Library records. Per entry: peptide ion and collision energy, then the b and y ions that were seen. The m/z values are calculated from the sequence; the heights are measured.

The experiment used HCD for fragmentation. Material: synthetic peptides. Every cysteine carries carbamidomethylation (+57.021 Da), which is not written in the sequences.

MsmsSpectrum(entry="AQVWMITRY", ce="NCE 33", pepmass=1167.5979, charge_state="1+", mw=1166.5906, peak_mz=np.array([200.103,299.171,338.182,439.230,485.251,552.314,616.291,683.354,729.375,830.423,869.434,968.502,986.524]), I=np.array([55.18,96.53,13.79,20.69,100.00,10.35,75.88,13.79,37.94,13.79,13.79,10.35,44.82]), ion=["b2","b3","y2","y3","b4","y4","b5","y5","b6","b7","y6","y7","b8"])

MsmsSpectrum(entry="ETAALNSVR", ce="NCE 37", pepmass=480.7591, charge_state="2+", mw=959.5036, peak_mz=np.array([175.119,231.098,274.187,294.677,302.135,361.219,475.262,588.346,659.383,730.421,831.468]), I=np.array([37.99,8.00,9.00,2.00,4.00,26.00,100.00,93.99,75.00,71.00,6.00]), ion=["y1","b2","y2","y5^2","b3","y3","y4","y5","y6","y7","y8"])

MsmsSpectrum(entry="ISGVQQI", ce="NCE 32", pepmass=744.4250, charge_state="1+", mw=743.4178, peak_mz=np.array([132.102,201.123,258.145,260.160,357.213,388.219,485.272,544.309,613.330,631.341]), I=np.array([25.34,40.84,80.27,60.55,100.00,61.96,84.52,7.04,45.07,16.91]), ion=["y1","b2","b3","y2","b4","y3","b5","y5","b6","y6"])

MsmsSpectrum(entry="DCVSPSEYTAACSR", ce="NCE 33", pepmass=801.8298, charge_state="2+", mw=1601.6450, peak_mz=np.array([175.119,262.151,276.065,375.133,422.182,462.165,493.219,564.256,571.251,614.767,665.304,828.367,957.409,1044.442,1141.494,1228.526,1327.595]), I=np.array([6.00,5.00,98.00,26.00,10.00,16.00,12.00,16.00,17.00,5.00,22.00,25.00,10.00,16.00,100.00,54.98,11.00]), ion=["y1","y2","b2","b3","y3","b4","y4","y5","y10^2","y11^2","y6","y7","y8","y9","y10","y11","y12"])

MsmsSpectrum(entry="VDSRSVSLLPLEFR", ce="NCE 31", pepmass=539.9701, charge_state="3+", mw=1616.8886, peak_mz=np.array([175.119,215.103,322.187,331.187,366.188,387.729,422.730,451.230,545.268,564.314,644.336,661.367,702.404,731.368,759.917,774.451,844.452,957.536]), I=np.array([4.00,1.00,9.00,54.00,1.00,3.00,2.00,10.00,1.00,13.00,5.00,100.00,3.00,10.00,2.00,4.00,37.99,13.00]), ion=["y1","b2","y2","y5^2","b7^2","y6^2","b8^2","y3","b5","y4","b6","y5","y12^2","b7","y13^2","y6","b8","b9"])

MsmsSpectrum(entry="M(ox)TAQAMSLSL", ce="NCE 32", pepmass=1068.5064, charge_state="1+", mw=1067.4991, peak_mz=np.array([219.134,249.090,320.127,448.186,519.223,650.264,737.296,937.412]), I=np.array([12.00,100.00,42.99,75.98,91.99,15.00,16.00,7.00]), ion=["y2","b2","b3","b4","b5","b6","b7","b9"])

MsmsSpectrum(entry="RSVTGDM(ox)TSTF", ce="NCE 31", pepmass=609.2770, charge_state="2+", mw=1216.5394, peak_mz=np.array([166.086,244.140,267.134,308.656,343.209,354.166,382.174,432.698,444.257,455.214,476.214,501.278,616.305,763.340,864.388,951.420,1052.468]), I=np.array([64.01,3.00,100.00,3.00,27.00,4.00,66.99,33.01,22.00,2.00,3.00,7.00,62.01,58.01,89.99,68.99,33.01]), ion=["y1","b2","y2","b6^2","b3","y3","b7^2","b8^2","b4","y4","b9^2","b5","b6","b7","b8","b9","b10"])

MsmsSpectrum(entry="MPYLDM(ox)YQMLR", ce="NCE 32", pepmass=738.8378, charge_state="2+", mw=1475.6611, peak_mz=np.array([175.119,229.101,288.203,392.164,419.243,505.248,543.260,547.302,620.275,624.791,673.318,710.365,857.401,972.428,1085.512,1189.473,1248.575,1345.628]), I=np.array([30.00,15.00,10.00,68.02,16.00,11.00,3.00,14.00,10.00,8.00,100.00,27.00,29.00,72.02,64.01,2.00,52.00,18.99]), ion=["y1","b2","y2","b3","y3","b4","y8^2","y4","b5","y9^2","y10^2","y5","y6","y7","y8","b9","y9","y10"])